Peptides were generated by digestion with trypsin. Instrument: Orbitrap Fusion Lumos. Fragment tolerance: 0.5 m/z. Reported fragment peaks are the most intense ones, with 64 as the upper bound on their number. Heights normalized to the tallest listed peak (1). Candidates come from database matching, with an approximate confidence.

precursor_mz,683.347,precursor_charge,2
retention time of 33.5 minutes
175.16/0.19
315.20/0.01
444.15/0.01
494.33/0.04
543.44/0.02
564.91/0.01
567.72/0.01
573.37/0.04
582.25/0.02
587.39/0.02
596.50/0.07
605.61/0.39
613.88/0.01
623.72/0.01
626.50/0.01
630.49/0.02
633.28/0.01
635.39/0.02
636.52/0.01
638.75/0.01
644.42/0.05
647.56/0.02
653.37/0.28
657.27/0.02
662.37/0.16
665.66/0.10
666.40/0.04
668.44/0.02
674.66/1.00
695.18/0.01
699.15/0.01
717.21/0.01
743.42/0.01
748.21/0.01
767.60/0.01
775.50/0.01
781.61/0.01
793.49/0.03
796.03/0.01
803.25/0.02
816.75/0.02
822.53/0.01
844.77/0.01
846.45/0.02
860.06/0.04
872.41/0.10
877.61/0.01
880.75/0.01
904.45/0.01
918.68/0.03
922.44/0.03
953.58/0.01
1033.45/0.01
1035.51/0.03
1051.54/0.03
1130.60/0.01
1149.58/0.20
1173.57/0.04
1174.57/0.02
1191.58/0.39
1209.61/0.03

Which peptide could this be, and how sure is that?
ASREEIGEYRR
Estimated confidence: 0.99
Lower-ranked matches: none

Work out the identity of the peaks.
175.16 y(1), 494.33 y(3), 573.37 b(5), 596.50 b(10)²⁺, 662.37 y(5)-H2O, 674.66 parent-H2O²⁺, 793.49 y(6), 872.41 b(8), 922.44 y(7), 1035.51 b(9), 1051.54 y(8), 1173.57 b(10)-H2O, 1191.58 b(10)